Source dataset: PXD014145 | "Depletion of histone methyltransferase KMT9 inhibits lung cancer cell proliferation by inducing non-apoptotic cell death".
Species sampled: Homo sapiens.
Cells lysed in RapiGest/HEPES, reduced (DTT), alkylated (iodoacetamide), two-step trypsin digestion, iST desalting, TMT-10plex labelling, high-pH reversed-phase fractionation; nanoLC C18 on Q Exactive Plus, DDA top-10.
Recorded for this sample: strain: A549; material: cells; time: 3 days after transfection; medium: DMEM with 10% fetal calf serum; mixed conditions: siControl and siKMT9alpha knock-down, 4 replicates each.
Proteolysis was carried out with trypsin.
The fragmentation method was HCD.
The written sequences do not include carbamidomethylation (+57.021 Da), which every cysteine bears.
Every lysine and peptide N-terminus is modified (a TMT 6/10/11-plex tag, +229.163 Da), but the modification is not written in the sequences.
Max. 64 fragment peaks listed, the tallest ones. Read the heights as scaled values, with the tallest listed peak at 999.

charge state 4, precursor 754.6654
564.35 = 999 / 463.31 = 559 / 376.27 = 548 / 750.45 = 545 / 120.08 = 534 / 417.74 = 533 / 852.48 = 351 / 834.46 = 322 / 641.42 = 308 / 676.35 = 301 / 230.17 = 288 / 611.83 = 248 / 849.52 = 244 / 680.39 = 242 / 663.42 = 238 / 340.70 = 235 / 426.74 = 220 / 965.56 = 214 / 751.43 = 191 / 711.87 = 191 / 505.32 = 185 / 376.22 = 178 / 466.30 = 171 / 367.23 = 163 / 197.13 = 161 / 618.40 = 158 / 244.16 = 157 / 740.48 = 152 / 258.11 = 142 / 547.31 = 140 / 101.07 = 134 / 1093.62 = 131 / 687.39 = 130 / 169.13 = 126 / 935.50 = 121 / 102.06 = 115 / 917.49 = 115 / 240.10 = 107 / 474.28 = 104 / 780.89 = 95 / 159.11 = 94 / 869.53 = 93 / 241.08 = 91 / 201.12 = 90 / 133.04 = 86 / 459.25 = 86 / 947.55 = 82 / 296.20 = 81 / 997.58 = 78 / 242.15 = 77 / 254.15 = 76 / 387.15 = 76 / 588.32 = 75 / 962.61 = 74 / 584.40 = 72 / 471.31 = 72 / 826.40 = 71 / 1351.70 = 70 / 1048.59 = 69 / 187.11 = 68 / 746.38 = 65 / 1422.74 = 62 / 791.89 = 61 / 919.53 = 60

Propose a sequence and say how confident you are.
HVVDATLQEEACSLASLLVSVTSK 99%

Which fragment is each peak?
376.27 -> y1, 463.31 -> y2, 564.35 -> y3, 663.42 -> y4, 750.45 -> y5, 849.52 -> y6, 962.61 -> y7, 367.23 -> b1, 466.30 -> b2, 680.39 -> b4, 340.70 -> b4²⁺, 751.43 -> b5, 376.22 -> b5²⁺, 852.48 -> b6, 426.74 -> b6²⁺, 965.56 -> b7, 1093.62 -> b8, 547.31 -> b8²⁺, 611.83 -> b9²⁺, 1351.70 -> b10, 676.35 -> b10²⁺, 1422.74 -> b11, 711.87 -> b11²⁺, 791.89 -> b12²⁺, 834.46 -> b6-H2O, 417.74 -> b6-H2O²⁺, 947.55 -> b7-H2O, 474.28 -> b7-H2O²⁺, 826.40 -> b13-H2O²⁺, 159.11 -> VS-CO internal, 187.11 -> VS internal, 201.12 -> SL internal, 240.10 -> QE-H2O internal, 242.15 -> LQ internal, 258.11 -> QE internal, 387.15 -> QEE internal, 101.07 -> imm. Q, 102.06 -> imm. E, 133.04 -> imm. C(cam), 230.17 -> whole tag

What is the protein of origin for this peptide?
Exosome complex component RRP42 (EXOSC7, Q15024), residues 210 to 233.

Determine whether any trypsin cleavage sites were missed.
It has none.

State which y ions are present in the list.
y1, y2, y3, y4, y5, y6 and y7.